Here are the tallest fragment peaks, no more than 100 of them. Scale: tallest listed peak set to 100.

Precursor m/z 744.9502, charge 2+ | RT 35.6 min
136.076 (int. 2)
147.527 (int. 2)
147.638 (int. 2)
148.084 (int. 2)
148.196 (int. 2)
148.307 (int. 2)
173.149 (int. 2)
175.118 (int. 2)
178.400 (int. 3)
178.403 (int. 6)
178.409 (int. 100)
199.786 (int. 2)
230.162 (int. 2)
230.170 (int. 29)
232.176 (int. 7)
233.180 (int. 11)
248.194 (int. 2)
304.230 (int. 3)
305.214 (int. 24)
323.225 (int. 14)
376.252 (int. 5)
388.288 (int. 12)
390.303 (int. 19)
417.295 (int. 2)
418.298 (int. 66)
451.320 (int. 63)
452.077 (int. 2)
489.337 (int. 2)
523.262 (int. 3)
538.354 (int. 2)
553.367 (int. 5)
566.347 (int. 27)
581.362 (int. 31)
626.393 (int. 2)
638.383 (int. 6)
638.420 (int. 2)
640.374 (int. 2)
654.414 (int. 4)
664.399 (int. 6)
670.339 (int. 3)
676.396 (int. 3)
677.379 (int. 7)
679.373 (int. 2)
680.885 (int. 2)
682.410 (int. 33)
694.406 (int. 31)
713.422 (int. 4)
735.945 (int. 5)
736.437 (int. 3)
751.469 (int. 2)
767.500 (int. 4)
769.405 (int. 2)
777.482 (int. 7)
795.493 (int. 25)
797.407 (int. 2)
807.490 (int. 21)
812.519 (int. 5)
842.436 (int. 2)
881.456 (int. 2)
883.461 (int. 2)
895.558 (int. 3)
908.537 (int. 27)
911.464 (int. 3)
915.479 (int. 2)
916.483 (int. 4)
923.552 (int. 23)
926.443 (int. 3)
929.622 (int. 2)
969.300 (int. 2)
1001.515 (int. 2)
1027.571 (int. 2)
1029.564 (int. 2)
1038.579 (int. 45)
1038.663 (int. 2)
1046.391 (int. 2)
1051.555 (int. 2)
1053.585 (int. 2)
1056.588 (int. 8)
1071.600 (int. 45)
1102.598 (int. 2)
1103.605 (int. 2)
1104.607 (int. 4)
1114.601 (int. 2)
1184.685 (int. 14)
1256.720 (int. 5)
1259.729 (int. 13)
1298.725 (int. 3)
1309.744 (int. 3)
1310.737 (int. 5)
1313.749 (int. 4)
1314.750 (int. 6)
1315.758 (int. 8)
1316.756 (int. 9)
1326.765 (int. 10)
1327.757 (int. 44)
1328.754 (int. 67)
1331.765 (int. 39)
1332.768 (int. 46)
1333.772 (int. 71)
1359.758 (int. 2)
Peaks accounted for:
y1 451.32
y2 566.35
y3 694.41
y4 807.49
y5 908.54
y6 1071.60
b1 418.30
b2 581.36
b3 682.41
b4 795.49
b5 923.55
b6 1038.58
y3-18 676.40
y3-17 677.38
y6-18 1053.59
b3-18 664.40
b4-18 777.48
a1 390.30
a2 553.37
a3 654.41
a4 767.50
a5 895.56
precursor-18(2+) 735.95
precursor-17(2+) 736.44
imm. Y 136.08
tag ion 305.21
Peptide call: [TMTpro]-LYTLQDK[TMTpro], very high, 99%
Mods: a TMTpro tag on the N-terminus and a TMTpro tag on K7
Chemical formula: C56[13C]14H115N11[15N]4O19
Theoretical neutral mass: 1487.8845 Da
Error: +0.9 ppm
Matched intensity: 45%
Bond coverage: 6 of 6
Protein: Fatty acid synthase (FASN, P49327)
Location: 1066-1072
Protein's organism: Homo sapiens
Measured neutral mass: 1487.886 Da
Order not shown by the fragments: none

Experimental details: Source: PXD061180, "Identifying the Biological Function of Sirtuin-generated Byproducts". Sample source (organism): Homo sapiens. The sample: strain: HCT116; material: cell lysate; extract: soluble fraction after 48-58 °C heat gradient; multiplexed treatments: water control, O-acetyl-ADP-ribose, ADP-ribose, nicotinamide, NAD, AMP (1 mM each). The proteins had been digested by trypsin. Run on Orbitrap Fusion Lumos, fragmented with HCD.